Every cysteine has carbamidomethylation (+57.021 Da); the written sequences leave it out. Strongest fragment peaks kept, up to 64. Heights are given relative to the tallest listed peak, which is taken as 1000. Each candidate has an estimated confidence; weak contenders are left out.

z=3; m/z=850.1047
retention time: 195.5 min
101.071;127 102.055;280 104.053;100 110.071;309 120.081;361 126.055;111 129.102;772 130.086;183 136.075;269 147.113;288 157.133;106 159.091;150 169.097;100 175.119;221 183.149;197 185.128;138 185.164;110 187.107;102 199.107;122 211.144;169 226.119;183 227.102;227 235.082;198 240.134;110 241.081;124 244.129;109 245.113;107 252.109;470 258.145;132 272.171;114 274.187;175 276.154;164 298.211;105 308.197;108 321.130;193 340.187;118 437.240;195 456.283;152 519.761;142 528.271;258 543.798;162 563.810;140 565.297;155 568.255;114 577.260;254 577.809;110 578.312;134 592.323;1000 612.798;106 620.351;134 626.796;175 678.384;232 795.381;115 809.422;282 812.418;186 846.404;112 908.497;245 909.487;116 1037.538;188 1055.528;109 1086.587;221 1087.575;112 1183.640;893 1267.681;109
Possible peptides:
1. NHS[+79.9663]QHILKDVIPPLEQLMVEK (prob. 90%)
Molecular formula: C110H183N30O35PS; Monoisotopic mass: 2547.2920 Da; Explained intensity: 64%; Protein: Rho GTPase-activating protein 15 (ARHGAP15, Q53QZ3); Taxon: Homo sapiens
Annotated peaks: 592.32 [y10^2]; 1183.64 [y10]; 129.10 [y1-H2O]; 252.11 [b2]; 110.07 [imm. H]; 147.11 [y1]; 102.06 [imm. E]; 528.27 [b9-H3PO4^2]; 577.26 [b9^2]; 678.38 [int(PPLEQL)]; 1086.59 [y9]; 235.08 [b2-NH3]; 183.15 [int(IP-CO)]; 437.24 [int(PPLE)]; 321.13 [b3-H3PO4]; 812.42 [b7-H3PO4]; 130.09 [y1-NH3]; 626.80 [b10^2]; 211.14 [int(IP)]; 276.15 [y2]; 543.80 [y9^2]; 565.30 [int(PPLEQ)]; 456.28 [int(LKDV)]; 578.31 [b10-H3PO4^2 iso1]; 258.15 [y2-H2O]; 101.07 [imm. Q]; 340.19 [int(PLE)]; 568.26 [b9-H2O^2]; 577.81 [b10-H3PO4^2]; 1055.53 [b9-H3PO4]; 244.13 [int(KD)]; 1267.68 [b11-H3PO4]; 308.20 [int(IPP)]; 104.05 [imm. M]

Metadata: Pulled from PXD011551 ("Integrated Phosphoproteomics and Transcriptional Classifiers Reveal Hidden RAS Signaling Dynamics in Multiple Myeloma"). Organism(s): Homo sapiens. Sample details: health: multiple myeloma; strain: AMO-1; extract: phosphopeptide enrichment (Fe3+-IMAC). The digest was prepared with trypsin. How were the spectra acquired? On Q Exactive Plus, using HCD.